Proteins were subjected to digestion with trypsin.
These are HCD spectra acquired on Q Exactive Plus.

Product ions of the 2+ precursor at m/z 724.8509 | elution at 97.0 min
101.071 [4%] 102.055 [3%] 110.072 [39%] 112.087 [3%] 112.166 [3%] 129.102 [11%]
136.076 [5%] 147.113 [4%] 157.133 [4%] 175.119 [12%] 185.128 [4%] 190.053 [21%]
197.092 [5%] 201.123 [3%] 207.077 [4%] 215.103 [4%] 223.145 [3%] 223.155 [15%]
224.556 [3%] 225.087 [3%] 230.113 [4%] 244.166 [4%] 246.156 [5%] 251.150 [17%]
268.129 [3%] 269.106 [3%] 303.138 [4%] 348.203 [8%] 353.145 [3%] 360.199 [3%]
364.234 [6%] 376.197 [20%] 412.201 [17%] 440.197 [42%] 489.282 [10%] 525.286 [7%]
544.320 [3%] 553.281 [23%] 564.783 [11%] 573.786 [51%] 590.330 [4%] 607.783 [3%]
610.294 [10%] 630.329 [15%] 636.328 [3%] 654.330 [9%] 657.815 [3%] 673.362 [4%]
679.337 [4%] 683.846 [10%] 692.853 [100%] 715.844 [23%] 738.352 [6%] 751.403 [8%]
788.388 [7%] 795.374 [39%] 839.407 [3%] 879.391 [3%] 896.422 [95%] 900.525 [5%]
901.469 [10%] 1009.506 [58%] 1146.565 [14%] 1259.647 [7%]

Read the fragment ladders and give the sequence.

With m/z 724.8509 and charge 2+, the precursor has a neutral mass of 1447.687 Da.

From a start of water plus a proton (19.018), the y ions read from the C-terminal end:
y1 175.119: +156.101 = R
y2 246.156: +71.037 = A
y3 360.199: +114.043 = N
y5 610.294: +250.095 = tentatively S + Y, order unknown
y6 738.352: +128.058 = Q
y7 795.374: +57.022 = G
y8 896.422: +101.048 = T
y9 1009.506: +113.084 = L/I
y10 1146.565: +137.059 = H
y11 1259.647: +113.082 = L/I
Last y ion to MH+: 189.05 = M(+15.99) with the terminal +42.01

Reading from the N-terminal end, the b series starts at a proton (1.007):
b1 190.053: +189.046 = M(+15.99) with the terminal +42.01
b2 303.138: +113.085 = L/I
b3 440.197: +137.059 = H
b4 553.281: +113.084 = L/I
b5 654.330: +101.049 = T
b7 839.407: +185.077 = tentatively A + N, or G + Q, order unknown

So far the sequence reads (ac)-M(ox)LHLTGQ[gap 250.095]NAR, with masses in place of the unread parts. Any L could be I.

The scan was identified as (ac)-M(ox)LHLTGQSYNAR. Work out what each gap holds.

250.095 = SY (calculated 250.095)
The peptide's calculated mass is 1447.688 Da.

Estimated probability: 99%
Fragment ions:
imm(Q) 101.071
imm(H) 110.072
imm(R-NH3) 112.087
imm(Y) 136.076
y(1)+ 175.119
b(1)+ 190.053
LH-CO internal 223.155
y(2)+ 246.156
LH internal 251.150
b(2)+ 303.138
y(3)+ 360.199
LHL internal 364.234
b(3)-CH4SO+ 376.197
a(3)+ 412.201
b(3)+ 440.197
b(4)-CH4SO+ 489.282
a(4)+ 525.286
b(4)+ 553.281
y(10)-H2O++ 564.783
y(10)++ 573.786
b(5)-CH4SO+ 590.330
y(5)+ 610.294
y(11)++ 630.329
b(5)+ 654.330
prec-CH4SO++ 692.853
prec-H2O++ 715.844
y(6)+ 738.352
y(7)+ 795.374
b(7)+ 839.407
y(8)-NH3+ 879.391
y(8)+ 896.422
y(9)+ 1009.506
y(10)+ 1146.565
y(11)+ 1259.647
Another precursor seems to contribute: ALTQNVEM(ox)KNQLDELQQR, charge 3, m/z 725.37; its peaks: b(2)+ 185.128, y(4)+ 544.320, y(5)+ 673.362, y(6)+ 788.388, y(7)+ 901.469